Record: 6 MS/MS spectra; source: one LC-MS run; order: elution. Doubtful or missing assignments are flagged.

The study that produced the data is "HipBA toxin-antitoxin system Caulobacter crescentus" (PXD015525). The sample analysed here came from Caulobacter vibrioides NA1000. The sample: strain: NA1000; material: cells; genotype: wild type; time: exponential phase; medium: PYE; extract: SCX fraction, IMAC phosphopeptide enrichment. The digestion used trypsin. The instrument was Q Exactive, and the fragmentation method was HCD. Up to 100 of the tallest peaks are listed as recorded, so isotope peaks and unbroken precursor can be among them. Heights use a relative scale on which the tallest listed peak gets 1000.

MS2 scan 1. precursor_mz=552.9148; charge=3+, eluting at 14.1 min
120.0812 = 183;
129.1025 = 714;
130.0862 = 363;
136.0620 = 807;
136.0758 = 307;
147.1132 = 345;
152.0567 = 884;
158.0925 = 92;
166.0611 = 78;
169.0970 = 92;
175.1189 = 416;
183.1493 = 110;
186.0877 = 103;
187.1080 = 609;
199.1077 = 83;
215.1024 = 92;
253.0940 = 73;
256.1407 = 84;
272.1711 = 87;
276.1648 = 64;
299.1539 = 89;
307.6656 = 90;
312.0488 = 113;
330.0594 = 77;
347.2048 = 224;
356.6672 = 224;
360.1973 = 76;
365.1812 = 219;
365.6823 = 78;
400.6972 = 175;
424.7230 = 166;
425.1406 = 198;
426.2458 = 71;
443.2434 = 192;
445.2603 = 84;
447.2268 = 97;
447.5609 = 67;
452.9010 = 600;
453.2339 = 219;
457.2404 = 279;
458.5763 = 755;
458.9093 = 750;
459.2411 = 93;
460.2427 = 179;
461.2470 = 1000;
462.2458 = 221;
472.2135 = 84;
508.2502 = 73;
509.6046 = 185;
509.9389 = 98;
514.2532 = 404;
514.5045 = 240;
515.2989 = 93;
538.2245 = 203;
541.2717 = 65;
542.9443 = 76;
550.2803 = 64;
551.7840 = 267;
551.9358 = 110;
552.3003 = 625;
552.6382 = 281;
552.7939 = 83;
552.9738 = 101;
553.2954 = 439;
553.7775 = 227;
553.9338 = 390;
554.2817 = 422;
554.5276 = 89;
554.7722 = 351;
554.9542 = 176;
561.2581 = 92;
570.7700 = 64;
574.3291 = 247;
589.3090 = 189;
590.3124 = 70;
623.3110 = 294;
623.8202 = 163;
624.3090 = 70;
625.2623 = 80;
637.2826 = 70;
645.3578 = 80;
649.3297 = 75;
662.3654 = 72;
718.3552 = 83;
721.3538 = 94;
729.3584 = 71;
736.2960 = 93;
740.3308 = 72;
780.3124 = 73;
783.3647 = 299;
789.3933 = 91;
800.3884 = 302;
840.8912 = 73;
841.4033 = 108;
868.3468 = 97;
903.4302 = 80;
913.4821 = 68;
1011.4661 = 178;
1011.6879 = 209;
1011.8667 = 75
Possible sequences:
#1 (+27.99)-SHGDLSENAEYHAAK: very low
What each peak is: 129.1025 -> y1-H2O, 130.0862 -> y1-NH3, 147.1132 -> y1, 136.0758 -> Y immonium, 538.2245 -> b5, 425.1406 -> b4, 589.3090 -> y5, 868.3468 -> b8, 736.2960 -> b7-H2O, 789.3933 -> y7, 718.3552 -> y6, 625.2623 -> b6, 903.4302 -> y8, 253.0940 -> b2, 426.2458 -> y4, 590.3124 -> y5+i

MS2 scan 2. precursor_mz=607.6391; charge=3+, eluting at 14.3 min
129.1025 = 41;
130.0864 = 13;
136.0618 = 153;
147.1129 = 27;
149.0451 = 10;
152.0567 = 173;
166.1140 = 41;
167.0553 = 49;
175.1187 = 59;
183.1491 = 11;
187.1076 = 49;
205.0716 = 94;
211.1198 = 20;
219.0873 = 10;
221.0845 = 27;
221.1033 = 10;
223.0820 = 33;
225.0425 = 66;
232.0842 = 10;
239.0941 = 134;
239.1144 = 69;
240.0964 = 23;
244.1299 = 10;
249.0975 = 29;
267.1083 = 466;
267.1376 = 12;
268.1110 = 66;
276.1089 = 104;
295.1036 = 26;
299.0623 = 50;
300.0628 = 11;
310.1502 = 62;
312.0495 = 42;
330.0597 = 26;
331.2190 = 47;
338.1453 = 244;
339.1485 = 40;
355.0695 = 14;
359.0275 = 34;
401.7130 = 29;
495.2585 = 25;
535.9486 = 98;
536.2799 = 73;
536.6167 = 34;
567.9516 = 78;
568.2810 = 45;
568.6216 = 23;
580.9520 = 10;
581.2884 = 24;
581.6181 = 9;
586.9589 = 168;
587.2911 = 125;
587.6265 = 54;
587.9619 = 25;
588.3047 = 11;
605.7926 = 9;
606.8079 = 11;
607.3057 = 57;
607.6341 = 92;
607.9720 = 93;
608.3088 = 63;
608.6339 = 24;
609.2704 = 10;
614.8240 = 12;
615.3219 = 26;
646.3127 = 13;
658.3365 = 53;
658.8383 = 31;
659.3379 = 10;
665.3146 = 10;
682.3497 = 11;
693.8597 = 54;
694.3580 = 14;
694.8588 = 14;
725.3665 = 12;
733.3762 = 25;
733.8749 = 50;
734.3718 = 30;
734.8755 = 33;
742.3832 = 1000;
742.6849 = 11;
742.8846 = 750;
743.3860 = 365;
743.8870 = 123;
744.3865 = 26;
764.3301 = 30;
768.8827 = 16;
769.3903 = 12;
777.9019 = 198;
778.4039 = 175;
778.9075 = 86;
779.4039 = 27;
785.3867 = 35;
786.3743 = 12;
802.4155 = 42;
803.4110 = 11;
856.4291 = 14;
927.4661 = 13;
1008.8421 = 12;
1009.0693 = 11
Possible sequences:
#1 (+27.99)-THAPASGNLAAPSSAERR: fairly high
Matched intensity: 66%
What each peak is: 742.3832 -> y15^2, 742.8846 -> y15^2+i, 267.1083 -> b2, 743.3860 -> y15^2+2i, 338.1453 -> b3, 777.9019 -> y16^2, 778.4039 -> y16^2+i, 743.8870 -> y15^2+3i, 607.9720 -> prec^3+i, 607.6341 -> prec^3, 778.9075 -> y16^2+2i, 239.1144 -> a2, 268.1110 -> b2+i, 608.3088 -> prec^3+2i, 310.1502 -> a3, 175.1187 -> y1, 693.8597 -> y14^2, 658.3365 -> y13^2, 733.8749 -> y15-NH3^2, 331.2190 -> y2, 802.4155 -> y7, 166.1140 -> y2^2, 339.1485 -> b3+i, 785.3867 -> y7-NH3, 734.8755 -> y15-NH3^2+2i, 658.8383 -> y13^2+i, 734.3718 -> y15-NH3^2+i, 764.3301 -> b8, 401.7130 -> y7^2, 249.0975 -> b2-H2O, 779.4039 -> y16^2+3i, 733.3762 -> y15-H2O^2, 495.2585 -> y15^3, 856.4291 -> y8-NH3, 694.3580 -> y14^2+i, 694.8588 -> y14^2+2i, 927.4661 -> y9-NH3, 614.8240 -> y12^2, 659.3379 -> y13^2+2i

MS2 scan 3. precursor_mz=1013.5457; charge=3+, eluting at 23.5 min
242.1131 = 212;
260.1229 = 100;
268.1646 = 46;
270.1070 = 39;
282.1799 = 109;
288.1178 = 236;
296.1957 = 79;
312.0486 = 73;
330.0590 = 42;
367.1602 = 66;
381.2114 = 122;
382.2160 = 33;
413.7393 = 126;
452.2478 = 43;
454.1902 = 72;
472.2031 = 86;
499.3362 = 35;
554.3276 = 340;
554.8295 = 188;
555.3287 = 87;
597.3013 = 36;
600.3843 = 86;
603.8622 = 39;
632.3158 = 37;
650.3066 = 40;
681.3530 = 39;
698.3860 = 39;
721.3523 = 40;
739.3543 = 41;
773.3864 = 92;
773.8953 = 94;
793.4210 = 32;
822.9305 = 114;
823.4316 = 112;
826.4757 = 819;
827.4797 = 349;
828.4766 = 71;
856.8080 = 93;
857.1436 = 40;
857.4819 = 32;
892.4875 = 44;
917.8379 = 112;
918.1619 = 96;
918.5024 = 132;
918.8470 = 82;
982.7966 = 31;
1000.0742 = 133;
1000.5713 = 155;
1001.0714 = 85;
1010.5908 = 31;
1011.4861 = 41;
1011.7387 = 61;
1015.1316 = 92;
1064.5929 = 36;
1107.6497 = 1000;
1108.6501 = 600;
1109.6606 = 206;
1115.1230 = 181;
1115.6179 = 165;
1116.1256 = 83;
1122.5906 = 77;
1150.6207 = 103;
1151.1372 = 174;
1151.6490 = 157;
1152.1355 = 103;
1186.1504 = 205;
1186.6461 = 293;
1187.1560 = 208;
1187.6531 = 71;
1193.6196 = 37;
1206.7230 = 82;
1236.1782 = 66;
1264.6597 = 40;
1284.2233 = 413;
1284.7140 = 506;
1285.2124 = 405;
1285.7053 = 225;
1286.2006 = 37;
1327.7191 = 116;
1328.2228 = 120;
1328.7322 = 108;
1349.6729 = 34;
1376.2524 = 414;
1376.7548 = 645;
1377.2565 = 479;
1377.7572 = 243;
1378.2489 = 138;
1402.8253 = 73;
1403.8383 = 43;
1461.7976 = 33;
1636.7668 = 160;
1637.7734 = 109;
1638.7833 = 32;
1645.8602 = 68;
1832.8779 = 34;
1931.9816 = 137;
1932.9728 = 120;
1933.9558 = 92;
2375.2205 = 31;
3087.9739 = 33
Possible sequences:
#1 (+27.99)-TGTPSPVAATEPVRDEPVVPAIPETPVRK: fairly high
Matched intensity: 81%
What each peak is: 1107.6497 -> y10, 826.4757 -> y7, 1376.7548 -> y26^2+i, 1108.6501 -> y10+i, 1284.7140 -> y24^2+i, 1377.2565 -> y26^2+2i, 1376.2524 -> y26^2, 1284.2233 -> y24^2, 1285.2124 -> y24^2+2i, 827.4797 -> y7+i, 554.3276 -> y10^2, 1186.6461 -> y22^2+i, 1377.7572 -> y26^2+3i, 288.1178 -> b3, 1285.7053 -> y24^2+3i, 1187.1560 -> y22^2+2i, 1109.6606 -> y10+2i, 1186.1504 -> y22^2, 554.8295 -> y10^2+i, 1115.1230 -> y20^2, 1115.6179 -> y20^2+i, 1636.7668 -> b16, 1000.5713 -> y18^2+i, 1931.9816 -> b19, 1000.0742 -> y18^2, 413.7393 -> y7^2, 381.2114 -> internal-PSPV, 1932.9728 -> b19+i, 1328.2228 -> y25^2+i, 1327.7191 -> y25^2, 917.8379 -> y26^3, 1637.7734 -> b16+i, 282.1799 -> internal-PAI, 1328.7322 -> y25^2+2i, 1150.6207 -> y21^2, 260.1229 -> a3, 555.3287 -> y10^2+2i, 600.3843 -> y5, 472.2031 -> b5, 1001.0714 -> y18^2+2i, 1116.1256 -> y20^2+2i, 1206.7230 -> y11, 296.1957 -> internal-PVV, 1402.8253 -> y13, 454.1902 -> b5-H2O, 828.4766 -> y7+2i, 1187.6531 -> y22^2+3i, 367.1602 -> b4-H2O, 268.1646 -> internal-PVA, 452.2478 -> internal-PSPVA, 1403.8383 -> y13+i, 739.3543 -> b8, 721.3523 -> b8-H2O, 650.3066 -> b7-H2O, 603.8622 -> y11^2, 270.1070 -> b3-H2O, 597.3013 -> internal-PVRDE, 1064.5929 -> y19^2, 499.3362 -> y4, 1832.8779 -> b18, 382.2160 -> internal-PSPV+i, 1638.7833 -> b16+2i, 1010.5908 -> y9

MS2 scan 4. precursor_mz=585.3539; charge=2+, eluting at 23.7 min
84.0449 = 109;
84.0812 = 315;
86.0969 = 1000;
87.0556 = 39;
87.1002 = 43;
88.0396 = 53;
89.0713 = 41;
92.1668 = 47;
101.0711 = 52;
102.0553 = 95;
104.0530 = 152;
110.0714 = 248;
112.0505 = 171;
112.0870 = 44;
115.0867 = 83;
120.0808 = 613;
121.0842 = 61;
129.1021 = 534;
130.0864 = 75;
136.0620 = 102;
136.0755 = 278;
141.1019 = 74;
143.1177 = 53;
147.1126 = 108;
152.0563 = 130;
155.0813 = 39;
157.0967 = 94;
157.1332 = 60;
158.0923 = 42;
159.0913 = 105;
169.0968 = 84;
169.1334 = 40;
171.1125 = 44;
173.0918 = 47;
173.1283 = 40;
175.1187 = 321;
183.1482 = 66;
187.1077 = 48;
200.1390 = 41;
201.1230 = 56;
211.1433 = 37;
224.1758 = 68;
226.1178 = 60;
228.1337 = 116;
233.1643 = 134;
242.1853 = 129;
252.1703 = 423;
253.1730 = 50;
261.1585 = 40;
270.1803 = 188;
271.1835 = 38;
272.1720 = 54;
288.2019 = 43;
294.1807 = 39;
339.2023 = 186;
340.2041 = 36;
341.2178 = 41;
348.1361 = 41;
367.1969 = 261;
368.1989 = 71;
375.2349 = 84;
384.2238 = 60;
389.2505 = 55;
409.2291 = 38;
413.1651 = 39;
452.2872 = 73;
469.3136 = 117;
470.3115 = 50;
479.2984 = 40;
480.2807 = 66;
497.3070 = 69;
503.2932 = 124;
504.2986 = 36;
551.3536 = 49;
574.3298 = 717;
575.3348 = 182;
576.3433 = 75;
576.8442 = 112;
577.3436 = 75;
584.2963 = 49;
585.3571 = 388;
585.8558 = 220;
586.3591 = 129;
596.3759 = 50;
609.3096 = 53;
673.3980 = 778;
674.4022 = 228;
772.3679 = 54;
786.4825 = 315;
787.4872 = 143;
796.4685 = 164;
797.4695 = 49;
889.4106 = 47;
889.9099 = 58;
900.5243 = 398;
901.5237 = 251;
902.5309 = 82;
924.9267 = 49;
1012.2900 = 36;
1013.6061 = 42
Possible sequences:
#1 (+27.99)-KLNLVAQSIR: medium
#2 K(+27.99)LNLVAQSIR: very low
What each peak is for the first candidate: 86.0969 -> L/I immonium, 673.3980 -> y6, 574.3298 -> y5, 129.1021 -> a1, 252.1703 -> b2-H2O, 900.5243 -> y8, 585.3571 -> prec^2, 175.1187 -> y1, 84.0812 -> K-NH3 immonium, 786.4825 -> y7, 367.1969 -> b3-NH3, 901.5237 -> y8+i, 674.4022 -> y6+i, 585.8558 -> prec^2+i, 270.1803 -> b2, 575.3348 -> y5+i, 787.4872 -> y7+i, 586.3591 -> prec^2+2i, 242.1853 -> a2, 503.2932 -> y4, 469.3136 -> a4, 228.1337 -> internal-LN, 576.8442 -> prec-NH3^2, 84.0449 -> Q-NH3 immonium, 157.0967 -> b1, 375.2349 -> y3, 902.5309 -> y8+2i, 576.3433 -> y5+2i, 577.3436 -> prec-NH3^2+i, 368.1989 -> b3-NH3+i, 497.3070 -> b4, 480.2807 -> b4-NH3, 384.2238 -> b3, 201.1230 -> internal-SI, 143.1177 -> internal-VA-CO, 101.0711 -> Q immonium, 253.1730 -> b2-H2O+i, 596.3759 -> b5, 171.1125 -> internal-VA, 112.0870 -> R-NH3 immonium, 288.2019 -> y2, 87.1002 -> L/I immonium+i, 158.0923 -> y1-NH3, 1013.6061 -> y9, 341.2178 -> internal-LNL, 200.1390 -> internal-LN-CO, 173.1283 -> internal-SI-CO, 479.2984 -> b4-H2O, 87.0556 -> N immonium, 271.1835 -> b2+i, 504.2986 -> y4+i

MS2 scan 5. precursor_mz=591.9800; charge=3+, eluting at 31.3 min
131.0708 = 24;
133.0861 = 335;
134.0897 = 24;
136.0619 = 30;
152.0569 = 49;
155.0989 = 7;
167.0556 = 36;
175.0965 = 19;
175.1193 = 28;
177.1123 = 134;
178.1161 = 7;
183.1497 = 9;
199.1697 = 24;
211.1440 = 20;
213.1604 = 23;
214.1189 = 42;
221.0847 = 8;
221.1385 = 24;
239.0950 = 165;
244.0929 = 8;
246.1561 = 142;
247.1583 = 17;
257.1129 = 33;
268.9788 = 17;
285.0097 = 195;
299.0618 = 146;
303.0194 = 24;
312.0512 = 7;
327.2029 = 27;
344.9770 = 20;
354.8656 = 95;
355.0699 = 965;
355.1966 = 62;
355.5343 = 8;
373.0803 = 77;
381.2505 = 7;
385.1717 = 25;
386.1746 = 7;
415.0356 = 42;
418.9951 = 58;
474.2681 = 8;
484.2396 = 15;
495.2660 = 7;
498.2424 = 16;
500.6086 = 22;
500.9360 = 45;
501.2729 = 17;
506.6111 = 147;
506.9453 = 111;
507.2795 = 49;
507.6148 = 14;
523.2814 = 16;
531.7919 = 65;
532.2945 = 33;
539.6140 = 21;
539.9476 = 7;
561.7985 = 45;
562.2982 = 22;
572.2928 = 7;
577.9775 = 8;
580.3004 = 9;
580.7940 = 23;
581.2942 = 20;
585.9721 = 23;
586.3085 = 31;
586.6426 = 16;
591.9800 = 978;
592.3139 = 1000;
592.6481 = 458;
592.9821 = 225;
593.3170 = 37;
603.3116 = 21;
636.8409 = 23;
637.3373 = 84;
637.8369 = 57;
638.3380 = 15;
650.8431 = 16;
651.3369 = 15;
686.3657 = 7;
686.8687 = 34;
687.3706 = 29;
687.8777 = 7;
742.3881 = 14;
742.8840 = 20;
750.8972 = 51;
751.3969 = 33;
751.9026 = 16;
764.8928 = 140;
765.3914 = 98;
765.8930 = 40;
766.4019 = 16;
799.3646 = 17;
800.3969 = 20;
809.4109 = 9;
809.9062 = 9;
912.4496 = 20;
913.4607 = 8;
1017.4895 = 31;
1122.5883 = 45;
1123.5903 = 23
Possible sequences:
#1 (+27.99)-LDQVLDRFREVEAR: fairly high
Matched intensity: 56%
What each peak is: 592.3139 -> prec^3+i, 591.9800 -> prec^3, 592.6481 -> prec^3+2i, 592.9821 -> prec^3+3i, 506.6111 -> y12^3, 246.1561 -> y2, 764.8928 -> b12^2, 506.9453 -> y12^3+i, 765.3914 -> b12^2+i, 637.3373 -> y10-NH3^2, 531.7919 -> y8^2, 637.8369 -> y10-NH3^2+i, 750.8972 -> y12-NH3^2, 507.2795 -> y12^3+2i, 765.8930 -> b12^2+2i, 686.8687 -> y11-NH3^2, 257.1129 -> b2, 532.2945 -> y8^2+i, 751.3969 -> y12-NH3^2+i, 586.3085 -> b9^2, 687.3706 -> y11-NH3^2+i, 175.1193 -> y1, 385.1717 -> b3, 636.8409 -> y10-H2O^2, 580.7940 -> y9-NH3^2, 585.9721 -> prec-H2O^3, 603.3116 -> y5, 581.2942 -> y9-NH3^2+i, 247.1583 -> y2+i, 650.8431 -> b10^2, 523.2814 -> y8-NH3^2, 751.9026 -> y12-NH3^2+2i, 638.3380 -> y10-NH3^2+2i, 484.2396 -> b4, 742.3881 -> y6-NH3, 507.6148 -> y12^3+3i, 580.3004 -> b5-NH3, 474.2681 -> y4, 687.8777 -> y11-NH3^2+2i, 386.1746 -> b3+i

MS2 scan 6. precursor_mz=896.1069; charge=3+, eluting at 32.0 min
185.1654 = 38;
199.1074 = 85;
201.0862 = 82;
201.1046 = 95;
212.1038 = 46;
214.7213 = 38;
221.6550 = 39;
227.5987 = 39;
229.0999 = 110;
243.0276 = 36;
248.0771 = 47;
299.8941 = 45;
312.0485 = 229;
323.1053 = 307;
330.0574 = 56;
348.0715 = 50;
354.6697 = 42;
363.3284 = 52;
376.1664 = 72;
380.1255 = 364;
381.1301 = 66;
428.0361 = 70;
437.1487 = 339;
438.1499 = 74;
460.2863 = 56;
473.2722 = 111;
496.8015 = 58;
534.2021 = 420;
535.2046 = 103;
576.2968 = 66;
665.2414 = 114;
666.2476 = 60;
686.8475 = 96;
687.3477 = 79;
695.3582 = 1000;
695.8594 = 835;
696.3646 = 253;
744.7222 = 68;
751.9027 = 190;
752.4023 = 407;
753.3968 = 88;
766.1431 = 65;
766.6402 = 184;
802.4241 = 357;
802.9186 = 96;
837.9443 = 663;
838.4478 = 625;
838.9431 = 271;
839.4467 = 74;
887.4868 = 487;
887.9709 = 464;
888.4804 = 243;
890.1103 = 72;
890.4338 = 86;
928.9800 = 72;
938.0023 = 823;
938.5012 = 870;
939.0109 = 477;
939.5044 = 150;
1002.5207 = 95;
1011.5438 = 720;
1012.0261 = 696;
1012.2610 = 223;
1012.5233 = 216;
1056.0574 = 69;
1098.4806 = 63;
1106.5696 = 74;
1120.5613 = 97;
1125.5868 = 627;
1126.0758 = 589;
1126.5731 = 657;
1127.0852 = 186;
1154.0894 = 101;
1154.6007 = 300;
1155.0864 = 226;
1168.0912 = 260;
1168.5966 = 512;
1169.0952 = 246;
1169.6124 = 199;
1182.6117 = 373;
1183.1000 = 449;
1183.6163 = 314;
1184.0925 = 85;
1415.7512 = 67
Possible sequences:
#1 (+27.99)-MYGGPMFTVATLPPTRADYETALR: fairly high
Matched intensity: 61%
What each peak is: 695.3582 -> y12^2, 938.5012 -> y17^2+i, 695.8594 -> y12^2+i, 938.0023 -> y17^2, 1011.5438 -> y18^2, 837.9443 -> y15^2, 1125.5868 -> y20^2, 838.4478 -> y15^2+i, 887.4868 -> y16^2, 939.0109 -> y17^2+2i, 534.2021 -> b5, 752.4023 -> y6, 1182.6117 -> y22^2, 380.1255 -> b3, 802.4241 -> y14^2, 437.1487 -> b4, 323.1053 -> b2, 838.9431 -> y15^2+2i, 696.3646 -> y12^2+2i, 751.9027 -> y13^2, 939.5044 -> y17^2+3i, 665.2414 -> b6, 229.0999 -> internal-PM, 535.2046 -> b5+i, 1154.0894 -> y21^2, 802.9186 -> y14^2+i, 686.8475 -> y12-NH3^2, 1002.5207 -> y18-H2O^2, 201.1046 -> internal-PM-CO, 890.4338 -> prec-NH3^3, 199.1074 -> internal-PT, 687.3477 -> y12-NH3^2+i, 438.1499 -> b4+i, 839.4467 -> y15^2+3i, 376.1664 -> internal-PMF, 890.1103 -> prec-H2O^3, 381.1301 -> b3+i, 666.2476 -> b6+i, 460.2863 -> y4, 212.1038 -> internal-GGP